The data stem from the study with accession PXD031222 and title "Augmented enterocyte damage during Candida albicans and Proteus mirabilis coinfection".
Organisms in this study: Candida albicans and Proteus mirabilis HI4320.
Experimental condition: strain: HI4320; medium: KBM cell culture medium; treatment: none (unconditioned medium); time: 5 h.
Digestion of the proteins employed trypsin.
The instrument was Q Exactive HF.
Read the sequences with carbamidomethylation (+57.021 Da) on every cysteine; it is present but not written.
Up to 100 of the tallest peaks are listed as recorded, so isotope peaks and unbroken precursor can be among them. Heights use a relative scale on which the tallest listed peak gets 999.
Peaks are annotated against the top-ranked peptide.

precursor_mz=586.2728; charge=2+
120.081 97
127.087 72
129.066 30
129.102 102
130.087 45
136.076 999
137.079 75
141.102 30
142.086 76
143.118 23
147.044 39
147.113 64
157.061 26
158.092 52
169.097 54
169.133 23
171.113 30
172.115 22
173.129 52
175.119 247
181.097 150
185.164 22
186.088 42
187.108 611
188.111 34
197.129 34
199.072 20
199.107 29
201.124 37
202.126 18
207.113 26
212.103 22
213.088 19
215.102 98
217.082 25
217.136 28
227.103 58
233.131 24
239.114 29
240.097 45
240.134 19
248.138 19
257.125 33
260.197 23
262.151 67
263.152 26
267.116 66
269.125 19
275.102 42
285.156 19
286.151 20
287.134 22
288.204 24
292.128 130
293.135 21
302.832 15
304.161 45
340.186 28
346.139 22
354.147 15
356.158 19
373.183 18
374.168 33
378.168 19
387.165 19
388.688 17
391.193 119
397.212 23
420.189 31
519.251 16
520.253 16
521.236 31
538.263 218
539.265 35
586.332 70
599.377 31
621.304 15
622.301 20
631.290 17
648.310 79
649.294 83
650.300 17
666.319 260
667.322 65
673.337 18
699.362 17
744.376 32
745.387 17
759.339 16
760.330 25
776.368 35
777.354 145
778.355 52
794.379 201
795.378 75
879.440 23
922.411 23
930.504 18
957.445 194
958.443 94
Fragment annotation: immonium Y = 136.076 | a2 = 187.108 | y5 = 666.319 | y1 = 175.119 | y4 = 538.263 | y6 = 794.379 | y7 = 957.445 | y6-NH3 = 777.354 | internal YQ = 292.128 | y3 = 391.193 | b2 = 215.102 | immonium F = 120.081 | y7 M+1 = 958.443 | y5-NH3 = 649.294 | y5-H2O = 648.310 | y6 M+1 = 795.378 | immonium Y M+1 = 137.079 | y5 M+1 = 667.322 | y1-NH3 = 158.092 | y6-NH3 M+1 = 778.355 | y2 = 304.161 | y4 M+1 = 539.265 | y6-H2O = 776.368 | a2 M+1 = 188.111 | y3-NH3 = 374.168 | internal QQ = 257.125 | internal YQQ = 420.189 | y4-NH3 = 521.236 | internal SE = 217.082 | y2-NH3 = 287.134 | internal YQ M+1 = 293.135 | internal SE-H2O = 199.072 | y2-H2O = 286.151 | b3 = 378.168 | y3-H2O = 373.183 | y6-H2O(2+) = 388.688 | y5-NH3 M+1 = 650.300 | y4-H2O = 520.253
First choice: DVYQQFSER
Conf.: 0.99
Next best: n/a
Modifications: none
Precursor error: +0.4 ppm
Bond coverage: 7 of 8
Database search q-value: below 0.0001
From protein: Succinate-semialdehyde dehydrogenase (gabD, B4F284)
Position in protein: 300-308
Organism: Proteus mirabilis
Precursor neutral mass: 1170.531 Da
Order taken from the database: D1-V2